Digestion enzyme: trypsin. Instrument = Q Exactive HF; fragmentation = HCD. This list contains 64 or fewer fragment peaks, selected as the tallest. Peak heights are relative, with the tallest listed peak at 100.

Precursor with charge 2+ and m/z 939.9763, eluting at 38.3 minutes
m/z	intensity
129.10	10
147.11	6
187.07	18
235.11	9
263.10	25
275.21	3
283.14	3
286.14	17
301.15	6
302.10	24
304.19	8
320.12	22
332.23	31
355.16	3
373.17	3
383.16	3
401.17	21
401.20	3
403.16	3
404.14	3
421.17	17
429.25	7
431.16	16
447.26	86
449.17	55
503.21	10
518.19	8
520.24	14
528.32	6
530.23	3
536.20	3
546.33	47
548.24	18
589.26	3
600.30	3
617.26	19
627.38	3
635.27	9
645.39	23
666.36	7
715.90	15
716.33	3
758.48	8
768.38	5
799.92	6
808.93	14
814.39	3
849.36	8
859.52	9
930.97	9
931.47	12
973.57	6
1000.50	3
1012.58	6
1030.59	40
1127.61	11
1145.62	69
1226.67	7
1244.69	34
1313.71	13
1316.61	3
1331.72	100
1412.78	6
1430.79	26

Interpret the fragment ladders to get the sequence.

Precursor: m/z 939.9763; charge: 2+; neutral mass: 1877.938 Da.

From a start of water plus a proton (19.018), the y ions read from the C-terminal end:
y1 147.11: +128.09 = K
y2 275.21: +128.10 = K
y3 332.23: +57.02 = G
y4 447.26: +115.03 = possibly D
y5 546.33: +99.07 = V
y6 645.39: +99.06 = V
y7 758.48: +113.09 = L/I
y8 859.52: +101.04 = T
y9 973.57: +114.05 = N
y10 1030.59: +57.02 = G
y11 1145.62: +115.03 = D
y12 1244.69: +99.07 = V
y13 1331.72: +87.03 = S
y14 1430.79: +99.07 = V
The gap from the last y ion to the whole peptide (MH+) is 448.16, which corresponds to unidentified residues

b ions: N-terminus first, starting mass one proton (1.007):
b2 263.10: +262.09 = maybe D + F, or M + M; order not shown
b3 320.12: +57.02 = G
b4 449.17: +129.05 = E
b5 548.24: +99.07 = V
b6 635.27: +87.03 = S
b8 849.36: +214.09 = maybe D + V; order not shown

These steps get as far as [gap 262.09]GEVSVDGNTLVV[gap 115.03]GKK, leaving the gaps open. L is written for L/I.

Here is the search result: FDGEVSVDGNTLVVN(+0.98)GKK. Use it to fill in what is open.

262.09 = FD (calculated 262.095)
115.03 = N(+0.98) (calculated 115.027)
The peptide's calculated mass is 1877.937 Da.

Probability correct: 99%
Peak labels: 147.11 y1, 275.21 y2, 332.23 y3, 447.26 y4, 546.33 y5, 645.39 y6, 758.48 y7, 859.52 y8, 973.57 y9, 1030.59 y10, 1145.62 y11, 1244.69 y12, 1331.72 y13, 666.36 y13++, 1430.79 y14, 715.90 y14++, 808.93 y16++, 263.10 b2, 320.12 b3, 449.17 b4, 548.24 b5, 635.27 b6, 849.36 b8, 129.10 y1-H2O, 429.25 y4-H2O, 1012.58 y10-H2O, 1127.61 y11-H2O, 1226.67 y12-H2O, 1313.71 y13-H2O, 1412.78 y14-H2O, 799.92 y16-H2O++, 431.16 b4-H2O, 530.23 b5-H2O, 617.26 b6-H2O, 716.33 b7-H2O, 1316.61 b13-NH3, 235.11 a2, 421.17 a4, 520.24 a5, 930.97 p-H2O++, 931.47 p-NH3++, 187.07 int GE, 286.14 int GEV, 301.15 int N(+0.98)GK, 302.10 int DGE, 373.17 int GEVS, 401.17 int DGEV